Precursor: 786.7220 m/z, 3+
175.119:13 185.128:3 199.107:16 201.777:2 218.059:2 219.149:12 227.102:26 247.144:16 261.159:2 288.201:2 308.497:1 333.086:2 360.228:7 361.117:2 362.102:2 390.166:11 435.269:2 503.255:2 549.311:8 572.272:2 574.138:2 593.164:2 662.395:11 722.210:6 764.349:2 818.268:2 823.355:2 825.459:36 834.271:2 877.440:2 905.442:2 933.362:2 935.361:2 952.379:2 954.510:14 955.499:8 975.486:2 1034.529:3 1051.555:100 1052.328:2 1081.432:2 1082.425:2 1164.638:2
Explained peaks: {"y1 +R": 175.119, "y2 +I": 288.201, "y3 +F": 435.269, "y4 +N": 549.311, "y5 +L": 662.395, "y6 +Y": 825.459, "y7 +E": 954.510, "y8 +P": 1051.555, "y9 +I": 1164.638, "b2 +VF": 247.144, "b3 +I": 360.228, "b7": 823.355, "b8 +E": 952.379, "b9 +E": 1081.432, "y8-NH3": 1034.529, "b8-NH3": 935.361, "a2": 219.149, "internal PE-CO": 199.107, "internal NC": 218.059, "internal PE": 227.102, "internal FI": 261.159, "internal DNC": 333.086, "internal MDN": 361.117, "internal CEE": 362.102, "internal PEY": 390.166}
Candidates, best first:
1. VFIMDNCEELIPEYLNFIR | 99%
Elemental formula: C108H164N24O31S2
Monoisotopic mass: 2357.1436 Da
Error: +0.3 ppm
Backbone bonds with an ion: 14 of 18
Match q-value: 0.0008
Species: Felis catus
Observed mass: 2357.144 Da
Order not shown by the fragments: V1-F2, M4-C7

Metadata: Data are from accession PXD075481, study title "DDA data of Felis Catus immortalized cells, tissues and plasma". The sample was obtained from Felis catus. Enzymatic digestion was performed using trypsin. Spectra were recorded on Q Exactive HF using HCD fragmentation.